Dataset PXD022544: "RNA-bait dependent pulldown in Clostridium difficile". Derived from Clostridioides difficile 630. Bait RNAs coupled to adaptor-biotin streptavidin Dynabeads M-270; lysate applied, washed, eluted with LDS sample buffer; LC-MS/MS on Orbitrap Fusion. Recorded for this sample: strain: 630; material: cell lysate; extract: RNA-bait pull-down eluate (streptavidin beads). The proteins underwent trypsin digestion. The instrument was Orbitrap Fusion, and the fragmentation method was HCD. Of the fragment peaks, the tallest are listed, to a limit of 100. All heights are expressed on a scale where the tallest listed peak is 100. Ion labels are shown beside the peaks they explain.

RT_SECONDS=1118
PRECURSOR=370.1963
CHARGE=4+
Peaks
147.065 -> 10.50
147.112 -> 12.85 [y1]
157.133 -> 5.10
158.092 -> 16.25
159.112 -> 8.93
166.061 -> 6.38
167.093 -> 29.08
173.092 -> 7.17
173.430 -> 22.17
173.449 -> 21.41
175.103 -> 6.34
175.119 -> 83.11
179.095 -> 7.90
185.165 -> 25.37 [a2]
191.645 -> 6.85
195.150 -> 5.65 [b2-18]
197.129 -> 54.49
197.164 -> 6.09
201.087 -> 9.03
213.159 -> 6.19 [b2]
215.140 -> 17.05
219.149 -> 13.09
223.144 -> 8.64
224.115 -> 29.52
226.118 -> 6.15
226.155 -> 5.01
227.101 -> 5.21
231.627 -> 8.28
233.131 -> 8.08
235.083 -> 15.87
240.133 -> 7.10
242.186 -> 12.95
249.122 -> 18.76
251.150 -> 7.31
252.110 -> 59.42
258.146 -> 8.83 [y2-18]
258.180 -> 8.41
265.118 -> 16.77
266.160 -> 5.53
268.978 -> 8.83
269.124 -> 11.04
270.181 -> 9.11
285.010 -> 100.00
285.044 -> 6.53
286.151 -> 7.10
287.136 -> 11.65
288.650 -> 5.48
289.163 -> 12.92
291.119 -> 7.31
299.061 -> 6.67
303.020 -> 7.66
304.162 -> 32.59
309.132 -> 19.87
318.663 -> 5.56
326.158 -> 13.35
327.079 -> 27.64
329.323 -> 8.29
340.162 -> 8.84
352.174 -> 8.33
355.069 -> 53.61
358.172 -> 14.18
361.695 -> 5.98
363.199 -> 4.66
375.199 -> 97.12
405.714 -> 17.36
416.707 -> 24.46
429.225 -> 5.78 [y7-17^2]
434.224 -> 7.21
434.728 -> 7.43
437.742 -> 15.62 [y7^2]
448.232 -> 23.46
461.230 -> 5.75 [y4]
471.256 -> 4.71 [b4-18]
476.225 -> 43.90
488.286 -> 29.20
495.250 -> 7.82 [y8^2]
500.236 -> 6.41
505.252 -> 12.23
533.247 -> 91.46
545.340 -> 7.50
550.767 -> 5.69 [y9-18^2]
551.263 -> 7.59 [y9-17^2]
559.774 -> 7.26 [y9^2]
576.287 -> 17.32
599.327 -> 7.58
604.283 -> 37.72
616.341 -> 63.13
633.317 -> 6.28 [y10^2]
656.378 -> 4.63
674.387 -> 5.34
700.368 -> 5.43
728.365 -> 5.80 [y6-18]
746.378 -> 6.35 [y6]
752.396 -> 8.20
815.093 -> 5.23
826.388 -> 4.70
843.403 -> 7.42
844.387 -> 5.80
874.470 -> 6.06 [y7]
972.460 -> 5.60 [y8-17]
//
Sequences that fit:
- IVFEDKREGQEK 0.90
Modified residues: none
Formula: C64H104N18O22
Theoretical neutral mass: 1476.7573 Da
Matched intensity: 9%
Bond coverage: 7 of 11
Protein: DNA gyrase subunit B (gyrB, Q18C89)
Protein positions: 201-212
Observed mass: 1476.756 Da